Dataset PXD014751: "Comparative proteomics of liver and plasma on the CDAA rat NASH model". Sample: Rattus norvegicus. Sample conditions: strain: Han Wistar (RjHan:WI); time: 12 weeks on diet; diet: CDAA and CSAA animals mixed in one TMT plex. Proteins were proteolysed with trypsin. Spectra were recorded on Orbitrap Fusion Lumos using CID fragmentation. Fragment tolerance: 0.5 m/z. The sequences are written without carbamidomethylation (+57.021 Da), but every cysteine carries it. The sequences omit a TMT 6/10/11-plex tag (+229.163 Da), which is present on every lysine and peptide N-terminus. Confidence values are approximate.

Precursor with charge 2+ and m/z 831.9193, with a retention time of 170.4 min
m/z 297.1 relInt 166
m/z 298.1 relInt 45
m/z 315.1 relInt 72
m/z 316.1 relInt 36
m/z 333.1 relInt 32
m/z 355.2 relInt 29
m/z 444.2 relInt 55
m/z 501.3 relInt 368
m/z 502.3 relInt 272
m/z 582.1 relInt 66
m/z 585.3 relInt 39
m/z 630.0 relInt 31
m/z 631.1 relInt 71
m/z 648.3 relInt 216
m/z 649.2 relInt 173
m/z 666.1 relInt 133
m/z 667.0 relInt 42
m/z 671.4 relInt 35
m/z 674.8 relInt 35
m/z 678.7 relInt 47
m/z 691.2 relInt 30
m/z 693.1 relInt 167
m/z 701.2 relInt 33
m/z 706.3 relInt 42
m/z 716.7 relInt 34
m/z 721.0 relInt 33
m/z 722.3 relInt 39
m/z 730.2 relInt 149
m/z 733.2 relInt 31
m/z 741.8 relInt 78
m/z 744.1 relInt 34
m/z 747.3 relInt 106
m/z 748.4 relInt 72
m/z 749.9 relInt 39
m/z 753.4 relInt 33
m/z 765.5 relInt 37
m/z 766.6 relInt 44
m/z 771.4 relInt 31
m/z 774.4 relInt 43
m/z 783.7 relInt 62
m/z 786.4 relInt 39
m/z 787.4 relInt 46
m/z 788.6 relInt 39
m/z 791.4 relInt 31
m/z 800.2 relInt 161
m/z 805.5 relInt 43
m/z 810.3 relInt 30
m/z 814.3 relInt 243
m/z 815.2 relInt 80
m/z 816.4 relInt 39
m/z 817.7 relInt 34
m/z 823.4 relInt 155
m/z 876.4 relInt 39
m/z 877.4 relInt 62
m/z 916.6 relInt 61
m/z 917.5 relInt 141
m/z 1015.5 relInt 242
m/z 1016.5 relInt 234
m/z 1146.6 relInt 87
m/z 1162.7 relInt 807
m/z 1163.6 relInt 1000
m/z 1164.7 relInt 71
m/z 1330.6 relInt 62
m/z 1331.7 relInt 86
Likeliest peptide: ITGTNAEVM[+15.9949]PAQW
Chance of being right: 98%
Molecular formula: C70[13C]4H116N17[15N]O23S
Calculated monoisotopic mass: 1661.8286 Da
Mass error: -2.7 ppm
Share of listed intensity explained: 29%
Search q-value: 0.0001
Peptide ends: one end was not made by the enzyme
Residues the ladder does not order: I1-T2, G3-A6, M9-A11, Q12-W13
Peak annotations: y2 333.1, y5 648.3, y6 747.3, y7 876.4, b2 444.2, b6 787.4, b7 916.6, b8 1015.5, b11 1330.6, y4 or b3 501.3, y10 or b9 1162.7